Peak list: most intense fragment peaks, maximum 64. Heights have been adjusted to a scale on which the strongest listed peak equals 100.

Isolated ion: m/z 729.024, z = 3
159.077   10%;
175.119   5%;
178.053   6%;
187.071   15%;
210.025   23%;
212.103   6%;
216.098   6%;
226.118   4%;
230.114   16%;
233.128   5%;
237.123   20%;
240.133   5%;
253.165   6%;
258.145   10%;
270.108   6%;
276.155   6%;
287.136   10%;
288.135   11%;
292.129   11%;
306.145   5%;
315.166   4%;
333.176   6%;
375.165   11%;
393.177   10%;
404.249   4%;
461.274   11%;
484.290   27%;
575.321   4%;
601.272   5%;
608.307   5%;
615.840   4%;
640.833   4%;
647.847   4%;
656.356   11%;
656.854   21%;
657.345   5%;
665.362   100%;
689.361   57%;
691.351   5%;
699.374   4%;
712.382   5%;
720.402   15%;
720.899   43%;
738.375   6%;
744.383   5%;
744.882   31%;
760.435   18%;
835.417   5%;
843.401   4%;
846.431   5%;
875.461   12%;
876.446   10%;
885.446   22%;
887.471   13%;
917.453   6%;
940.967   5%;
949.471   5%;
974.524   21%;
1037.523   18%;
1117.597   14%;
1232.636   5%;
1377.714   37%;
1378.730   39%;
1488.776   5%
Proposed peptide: ADTQTYQPYNKDWIK(+57.02)EK
Estimated confidence: 35%
Also possible: ADTQTYQPYNKDWIKE(+57.02)K - 30%; ADTQTYQPYNKDWIKEK(+57.02) - 10%
These differ only in where the modification sits.
Assigned peaks (first sequence): 159.077: a(2), 187.071: b(2), 258.145: y(2)-H2O, 270.108: b(3)-H2O, 276.155: y(2), 375.165: int(PYN), 393.177: int(QTY), 461.274: y(3), 640.833: y(9)^2, 689.361: y(10)^2, 744.383: y(11)-H2O^2, 744.882: y(11)-NH3^2, 760.435: y(5), 875.461: y(6), 876.446: y(13)-H2O^2, 885.446: y(13)^2, 940.967: y(14)-NH3^2, 949.471: y(14)^2, 1117.597: y(8), 1377.714: y(10)

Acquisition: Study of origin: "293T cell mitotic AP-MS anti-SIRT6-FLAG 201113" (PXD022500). The sample was taken from Homo sapiens. The sample: strain: HEK293T; material: cells; treatment: paclitaxel (mitotic arrest); time: mitosis; medium: DMEM with 10% fetal bovine serum; extract: anti-FLAG immunoprecipitation, in-gel digest. Enzymatic digestion was performed using trypsin. Mass spectrometer: Q Exactive HF. Fragmentation method: HCD.